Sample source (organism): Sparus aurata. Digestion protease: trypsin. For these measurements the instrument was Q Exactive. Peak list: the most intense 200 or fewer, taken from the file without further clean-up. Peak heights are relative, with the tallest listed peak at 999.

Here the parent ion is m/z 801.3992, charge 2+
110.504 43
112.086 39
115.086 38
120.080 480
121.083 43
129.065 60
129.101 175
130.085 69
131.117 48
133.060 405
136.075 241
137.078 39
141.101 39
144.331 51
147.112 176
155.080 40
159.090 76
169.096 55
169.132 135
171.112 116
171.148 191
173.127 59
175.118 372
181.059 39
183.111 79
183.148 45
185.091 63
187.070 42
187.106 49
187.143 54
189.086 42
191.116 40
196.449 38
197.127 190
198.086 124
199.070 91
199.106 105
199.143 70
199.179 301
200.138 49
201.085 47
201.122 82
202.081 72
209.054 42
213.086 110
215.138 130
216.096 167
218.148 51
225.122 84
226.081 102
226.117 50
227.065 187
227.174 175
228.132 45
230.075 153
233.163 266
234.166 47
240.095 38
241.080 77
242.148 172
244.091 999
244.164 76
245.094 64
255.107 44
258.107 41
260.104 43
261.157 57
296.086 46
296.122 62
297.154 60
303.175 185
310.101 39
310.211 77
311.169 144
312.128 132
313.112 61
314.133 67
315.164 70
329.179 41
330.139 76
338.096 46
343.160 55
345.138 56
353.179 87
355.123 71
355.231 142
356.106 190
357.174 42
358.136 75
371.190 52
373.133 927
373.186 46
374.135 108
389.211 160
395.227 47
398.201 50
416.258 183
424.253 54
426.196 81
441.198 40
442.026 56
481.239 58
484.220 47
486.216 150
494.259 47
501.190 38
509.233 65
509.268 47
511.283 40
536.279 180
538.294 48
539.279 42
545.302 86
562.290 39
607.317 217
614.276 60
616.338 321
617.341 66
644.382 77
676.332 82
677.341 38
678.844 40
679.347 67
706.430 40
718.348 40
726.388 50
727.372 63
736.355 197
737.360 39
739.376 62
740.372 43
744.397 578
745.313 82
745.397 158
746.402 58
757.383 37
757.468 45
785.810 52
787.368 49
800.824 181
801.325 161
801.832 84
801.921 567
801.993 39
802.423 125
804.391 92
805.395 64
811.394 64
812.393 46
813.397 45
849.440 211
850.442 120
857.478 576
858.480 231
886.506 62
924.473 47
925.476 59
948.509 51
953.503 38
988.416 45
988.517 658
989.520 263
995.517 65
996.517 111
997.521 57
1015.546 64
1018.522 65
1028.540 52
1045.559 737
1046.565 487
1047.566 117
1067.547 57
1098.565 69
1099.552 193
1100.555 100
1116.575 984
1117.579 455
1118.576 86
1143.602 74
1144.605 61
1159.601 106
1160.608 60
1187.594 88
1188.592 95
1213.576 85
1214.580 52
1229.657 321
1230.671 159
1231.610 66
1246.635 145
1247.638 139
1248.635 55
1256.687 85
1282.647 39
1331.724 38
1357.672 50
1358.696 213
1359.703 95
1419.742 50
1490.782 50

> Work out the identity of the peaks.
[(175.118, "y1"), (303.175, "y3"), (416.258, "y4"), (545.302, "y5"), (616.338, "y6"), (744.397, "y7"), (857.478, "y8"), (988.517, "y9"), (1116.575, "y10"), (1229.657, "y11"), (1358.696, "y12"), (244.091, "b2"), (373.133, "b3"), (486.216, "b4"), (614.276, "b5"), (745.313, "b6"), (726.388, "y7-H2O"), (727.372, "y7-NH3"), (1098.565, "y10-H2O"), (1099.552, "y10-NH3"), (226.081, "b2-H2O"), (227.065, "b2-NH3"), (355.123, "b3-H2O"), (356.106, "b3-NH3"), (216.096, "a2"), (345.138, "a3"), (129.065, "GA internal"), (171.112, "LG internal"), (201.085, "AE internal"), (240.095, "QE-H2O internal"), (242.148, "IQ internal"), (258.107, "QE internal"), (260.104, "QM internal"), (353.179, "QEI-H2O internal"), (371.190, "QEI internal"), (373.186, "IQM internal"), (112.086, "imm. R-NH3"), (245.094, "b2 13C"), (374.135, "b3 13C"), (617.341, "y6 13C"), (745.397, "y7 13C"), (746.402, "y7 13C2"), (858.480, "y8 13C"), (989.520, "y9 13C"), (1100.555, "y10-NH3 13C"), (1117.579, "y10 13C"), (1118.576, "y10 13C2"), (1230.671, "y11 13C"), (1359.703, "y12 13C")]

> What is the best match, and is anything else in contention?
DQEIQMLQAELGAR (very high)
Probable second peptide in the scan: LLQSNPVLEAFGNAK, charge 2, m/z 800.94; its peaks: y1 147.112, y2 218.148, b2 227.174, b3 355.231, y4 389.211, y5 536.279, y6 607.317, y7 736.355, y8 849.440, y9 948.509, y10 1045.559, y11 1159.601, y12 1246.635